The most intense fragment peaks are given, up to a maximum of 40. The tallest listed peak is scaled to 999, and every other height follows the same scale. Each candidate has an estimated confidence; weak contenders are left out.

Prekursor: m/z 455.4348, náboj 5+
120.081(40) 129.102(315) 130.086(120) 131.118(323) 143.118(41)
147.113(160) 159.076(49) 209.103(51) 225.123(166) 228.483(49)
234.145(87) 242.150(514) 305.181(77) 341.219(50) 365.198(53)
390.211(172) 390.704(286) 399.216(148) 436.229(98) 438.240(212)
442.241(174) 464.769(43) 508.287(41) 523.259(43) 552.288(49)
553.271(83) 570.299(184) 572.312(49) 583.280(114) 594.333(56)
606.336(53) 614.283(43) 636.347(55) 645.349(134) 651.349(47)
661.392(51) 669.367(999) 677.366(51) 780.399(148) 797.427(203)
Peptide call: GKPHGSRWDDEPHISASVAVK, 0.60
Precursor neutral mass: 2272.138 Da
Peak annotations: y1+ +K (147.113); y7+ (661.392); y1-H2O+ (129.102); y1-NH3+ (130.086)

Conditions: Source species: Homo sapiens. Pull-down of endogenously NeonGreen-tagged DNA polymerase theta (Polθ) from nuclear extracts of HEK-293T knock-in cells to identify its binding partners, compared with the same beads incubated in extracts of untagged parental HEK cells. The study addresses how Polθ repairs DNA double-strand breaks in mitosis and interacts with homologous recombination proteins; three independent experiments were analysed. Conditions of this sample: strain: HEK-293T; material: nuclear extract; extract: mNeonGreen-Trap immunoprecipitation. enzyme=trypsin. Tandem mass spectra were obtained on Orbitrap Exploris 480 by means of HCD fragmentation.